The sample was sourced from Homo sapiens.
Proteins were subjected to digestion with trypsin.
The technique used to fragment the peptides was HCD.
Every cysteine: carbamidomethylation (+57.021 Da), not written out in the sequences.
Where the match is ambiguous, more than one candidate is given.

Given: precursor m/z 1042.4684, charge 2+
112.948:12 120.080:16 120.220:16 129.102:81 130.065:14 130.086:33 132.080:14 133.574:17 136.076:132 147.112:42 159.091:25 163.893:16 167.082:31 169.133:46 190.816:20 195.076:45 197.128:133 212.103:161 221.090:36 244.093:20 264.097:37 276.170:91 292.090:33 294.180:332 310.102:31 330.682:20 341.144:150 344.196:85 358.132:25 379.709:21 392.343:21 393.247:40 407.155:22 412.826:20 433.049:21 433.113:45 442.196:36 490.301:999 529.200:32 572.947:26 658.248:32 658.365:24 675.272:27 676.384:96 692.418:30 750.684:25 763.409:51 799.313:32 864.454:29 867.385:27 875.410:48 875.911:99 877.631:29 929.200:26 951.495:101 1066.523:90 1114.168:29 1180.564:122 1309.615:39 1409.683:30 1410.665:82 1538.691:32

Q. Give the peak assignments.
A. y1 +K (147.112) | y2 +F (294.180) | y3 +V (393.247) | y4 +P (490.301) | y5 +W (676.384) | y6 +S (763.409) | y7 +T (864.454) | y8 +S (951.495) | y9 +N(+0.98) (1066.523) | y10 +N (1180.564) | y12 +TQ (1409.683) | y13 +E (1538.691) | y15^2 +PN (875.410) | b2 +YG (221.090) | b6 (675.272) | y1-H2O (129.102) | y1-NH3 (130.086) | y2-H2O (276.170) | b5-NH3 (529.200) | b6-NH3 (658.248) | int PV-CO (169.133) | int PV (197.128) | int NP (212.103) | int NE (244.093) | int PNE (341.144) | int PVF (344.196) | int QNN(+0.98) (358.132) | imm F (120.080) | imm Y (136.076) | imm W (159.091) | y15^2 M+1 (875.911)

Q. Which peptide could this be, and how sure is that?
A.
- YGNPNETQNN(+0.98)STSWPVFK (confidence 0.95)

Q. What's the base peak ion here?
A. The identity of the m/z 490.301 peak is y4: the last 4 residues (PVFK), charge 1+.

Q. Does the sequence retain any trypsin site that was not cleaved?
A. Missed sites: 0.